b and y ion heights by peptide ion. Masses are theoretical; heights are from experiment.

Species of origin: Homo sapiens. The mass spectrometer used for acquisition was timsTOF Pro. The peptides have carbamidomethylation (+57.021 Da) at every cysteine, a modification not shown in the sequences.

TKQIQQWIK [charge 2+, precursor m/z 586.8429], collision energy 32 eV
mz 260.197 abund 19 [y2]
mz 358.208 abund 100 [b3]
mz 471.293 abund 17 [b4]
mz 702.393 abund 81 [y5]
mz 815.477 abund 25 [y6]
mz 913.489 abund 21 [b7]

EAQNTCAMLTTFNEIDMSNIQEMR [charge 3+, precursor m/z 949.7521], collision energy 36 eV
mz 435.202 abund 73 [y3]
mz 544.236 abund 54 [b5]
mz 563.261 abund 36 [y4]
mz 618.789 abund 69 [y10++]
mz 740.332 abund 100 [y12++]
mz 775.304 abund 66 [b7]
mz 790.388 abund 39 [y6]
mz 813.866 abund 56 [y13++]
mz 877.420 abund 37 [y7]
mz 906.344 abund 60 [b8]
mz 1008.460 abund 37 [y8]
mz 1019.428 abund 50 [b9]
mz 1120.476 abund 30 [b10]
mz 1123.487 abund 63 [y9]
mz 1365.614 abund 23 [y11]

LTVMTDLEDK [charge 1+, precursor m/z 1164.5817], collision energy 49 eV
mz 445.248 abund 58 [b4]
mz 619.293 abund 100 [y5]
mz 720.341 abund 89 [y6]
mz 851.382 abund 38 [y7]
mz 903.449 abund 52 [b8]
mz 950.450 abund 79 [y8]
mz 1051.498 abund 97 [y9]

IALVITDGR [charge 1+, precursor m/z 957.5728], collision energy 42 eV
mz 232.140 abund 100 [y2]
mz 298.213 abund 92 [b3]
mz 347.167 abund 53 [y3]
mz 397.281 abund 72 [b4]
mz 448.215 abund 97 [y4]
mz 510.365 abund 68 [b5]
mz 561.299 abund 64 [y5]

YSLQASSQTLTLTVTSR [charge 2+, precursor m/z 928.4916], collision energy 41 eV
mz 363.199 abund 38 [y3]
mz 492.245 abund 35 [b4]
mz 563.282 abund 16 [b5]
mz 563.315 abund 62 [y5]
mz 676.399 abund 68 [y6]
mz 777.446 abund 43 [y7]
mz 865.405 abund 45 [b8]
mz 890.531 abund 49 [y8]
mz 966.453 abund 41 [b9]
mz 991.578 abund 8 [y9]
mz 1119.637 abund 47 [y10]
mz 1206.669 abund 43 [y11]
mz 1293.701 abund 53 [y12]
mz 1364.738 abund 100 [y13]

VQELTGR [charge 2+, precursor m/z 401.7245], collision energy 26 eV
mz 333.188 abund 37 [y3]
mz 357.177 abund 22 [b3]
mz 446.272 abund 24 [y4]
mz 575.315 abund 100 [y5]
mz 703.373 abund 26 [y6]

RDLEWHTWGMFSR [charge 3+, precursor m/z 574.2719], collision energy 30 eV
mz 385.219 abund 61 [b3]
mz 392.184 abund 100 [y6++]
mz 409.219 abund 72 [y3]
mz 469.728 abund 63 [b7++]
mz 514.262 abund 93 [b4]
mz 540.260 abund 54 [y4]
mz 591.278 abund 66 [b9++]
mz 597.281 abund 27 [y5]
mz 700.341 abund 89 [b5]
mz 783.361 abund 62 [y6]
mz 837.400 abund 36 [b6]
mz 884.408 abund 27 [y7]

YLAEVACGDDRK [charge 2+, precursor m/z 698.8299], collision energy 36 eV
mz 277.155 abund 19 [b2]
mz 303.214 abund 23 [y2]
mz 348.192 abund 35 [b3]
mz 418.241 abund 21 [y3]
mz 477.234 abund 35 [b4]
mz 533.268 abund 14 [y4]
mz 576.303 abund 32 [b5]
mz 590.289 abund 27 [y5]
mz 647.340 abund 28 [b6]
mz 750.320 abund 33 [y6]
mz 821.357 abund 100 [y7]
mz 920.425 abund 50 [y8]
mz 979.419 abund 24 [b9]
mz 1049.468 abund 20 [y9]
mz 1120.505 abund 20 [y10]
mz 1233.589 abund 17 [y11]

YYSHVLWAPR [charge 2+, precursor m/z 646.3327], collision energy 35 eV
mz 343.209 abund 100 [y3]
mz 529.288 abund 61 [y4]
mz 642.372 abund 81 [y5]
mz 650.293 abund 48 [b5]
mz 741.441 abund 65 [y6]
mz 763.377 abund 64 [b6]
mz 878.500 abund 53 [y7]
mz 965.532 abund 24 [y8]
mz 1128.595 abund 48 [y9]